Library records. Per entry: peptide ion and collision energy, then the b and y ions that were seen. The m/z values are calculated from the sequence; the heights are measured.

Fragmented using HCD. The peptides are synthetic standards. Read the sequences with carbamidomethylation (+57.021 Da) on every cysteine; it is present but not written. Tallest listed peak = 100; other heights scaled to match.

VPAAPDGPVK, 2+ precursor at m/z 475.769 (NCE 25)
147.113 <1.1%> [y1]
197.128 <5.5%> [b2]
246.181 <0.1%> [y2]
268.166 <2.0%> [b3]
306.671 <1.3%> [y6^2]
339.203 <3.4%> [b4]
342.190 <0.3%> [y7^2]
343.234 <0.2%> [y3]
377.708 <0.2%> [y8^2]
400.255 <4.5%> [y4]
426.235 <100.0%> [y9^2]
515.282 <0.3%> [y5]
551.282 <1.3%> [b6]
608.304 <0.5%> [b7]
612.335 <10.8%> [y6]
683.372 <6.0%> [y7]
705.357 <0.4%> [b8]
754.409 <15.3%> [y8]
804.425 <0.7%> [b9]
851.462 <5.5%> [y9]

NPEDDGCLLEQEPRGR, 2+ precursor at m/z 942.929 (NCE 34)
175.119 <6.0%> [y1]
212.103 <4.7%> [b2]
232.140 <7.0%> [y2]
341.146 <2.9%> [b3]
456.173 <1.8%> [b4]
485.294 <27.2%> [y4]
492.765 <1.2%> [y8^2]
549.307 <1.9%> [y9^2]
571.199 <3.5%> [b5]
614.337 <2.1%> [y5]
628.221 <2.5%> [b6]
629.322 <1.2%> [y10^2]
657.833 <100.0%> [y11^2]
715.346 <41.8%> [y12^2]
742.395 <7.8%> [y6]
772.860 <11.5%> [y13^2]
788.252 <1.9%> [b7]
837.381 <5.2%> [y14^2]
871.438 <3.7%> [y7]
885.907 <10.9%> [y15^2]
901.336 <1.9%> [b8]
984.522 <2.9%> [y8]
1014.420 <2.3%> [b9]
1097.606 <1.8%> [y9]
1143.462 <1.4%> [b10]
1257.637 <0.8%> [y10]
1314.658 <2.9%> [y11]
1400.563 <1.4%> [b12]
1429.685 <1.1%> [y12]

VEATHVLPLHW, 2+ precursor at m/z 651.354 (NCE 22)
205.097 <35.2%> [y1]
229.118 <9.0%> [b2]
300.155 <20.9%> [b3]
333.192 <4.7%> [y5^2]
342.156 <23.1%> [y2]
401.203 <5.4%> [b4]
451.256 <10.7%> [y7^2]
501.780 <10.1%> [y8^2]
537.298 <31.3%> [y9^2]
538.262 <13.7%> [b5]
549.309 <100.0%> [b10^2]
552.293 <43.0%> [y4]
601.819 <8.9%> [y10^2]
637.330 <26.8%> [b6]
665.377 <25.5%> [y5]
750.414 <43.5%> [b7]
764.445 <11.4%> [y6]
901.504 <10.2%> [y7]
960.551 <35.2%> [b9]
1002.552 <12.3%> [y8]
1073.589 <5.5%> [y9]

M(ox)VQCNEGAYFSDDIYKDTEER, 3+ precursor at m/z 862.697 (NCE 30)
175.119 <28.6%> [y1]
247.111 <65.5%> [b2]
304.162 <56.7%> [y2]
375.170 <83.4%> [b3]
389.190 <7.7%> [y6^2]
433.204 <9.3%> [y3]
470.722 <14.1%> [y7^2]
527.264 <14.7%> [y8^2]
534.252 <58.8%> [y4]
535.200 <8.1%> [b4]
584.778 <18.1%> [y9^2]
642.291 <8.9%> [y10^2]
649.279 <60.0%> [y5]
685.807 <35.4%> [y11^2]
759.341 <61.3%> [y12^2]
777.374 <54.4%> [y6]
835.307 <4.8%> [b7]
840.873 <64.7%> [y13^2]
876.392 <26.3%> [y14^2]
904.902 <100.0%> [y15^2]
906.344 <10.4%> [b8]
940.437 <71.4%> [y7]
969.424 <29.1%> [y16^2]
1026.445 <42.7%> [y17^2]
1053.521 <28.8%> [y8]
1069.408 <3.6%> [b9]
1106.460 <61.4%> [y18^2]
1168.548 <25.9%> [y9]
1170.490 <24.0%> [y19^2]
1220.024 <5.8%> [y20^2]
1283.575 <24.5%> [y10]
1370.607 <55.3%> [y11]
1517.675 <33.7%> [y12]
1680.739 <15.2%> [y13]
1751.776 <4.2%> [y14]
1808.797 <6.2%> [y15]

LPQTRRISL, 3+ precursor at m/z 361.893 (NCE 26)
132.102 <0.3%> [y1]
211.144 <0.3%> [b2]
219.134 <0.4%> [y2]
322.714 <0.1%> [y5^2]
332.218 <0.1%> [y3]
373.238 <1.1%> [y6^2]
376.730 <0.3%> [b6^2]
437.267 <8.7%> [y7^2]
476.788 <1.3%> [b8^2]
485.793 <100.0%> [y8^2]
488.319 <0.2%> [y4]
745.468 <0.1%> [y6]

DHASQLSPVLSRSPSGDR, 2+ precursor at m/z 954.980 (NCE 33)
175.119 <29.2%> [y1]
253.093 <11.1%> [b2]
324.130 <8.9%> [b3]
411.162 <3.1%> [b4]
531.252 <5.2%> [y5]
539.221 <5.0%> [b5]
618.284 <6.9%> [y6]
629.331 <1.3%> [y12^2]
652.305 <4.8%> [b6]
739.337 <4.7%> [b7]
793.418 <1.8%> [y15^2]
828.937 <3.9%> [y16^2]
897.466 <100.0%> [y17^2]
1378.707 <1.3%> [b13]
1619.814 <1.2%> [b16]
1734.841 <4.6%> [b17]

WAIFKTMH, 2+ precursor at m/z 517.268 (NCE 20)
156.077 <44.6%> [y1]
258.124 <100.0%> [b2]
287.117 <3.6%> [y2]
371.208 <25.0%> [b3]
388.165 <11.6%> [y3]
388.710 <46.3%> [y6^2]
424.228 <19.9%> [y7^2]
516.260 <21.4%> [y4]
518.276 <6.4%> [b4]
646.371 <2.4%> [b5]
663.328 <67.8%> [y5]
747.419 <2.9%> [b6]
776.412 <86.9%> [y6]
847.449 <26.6%> [y7]
878.459 <19.9%> [b7]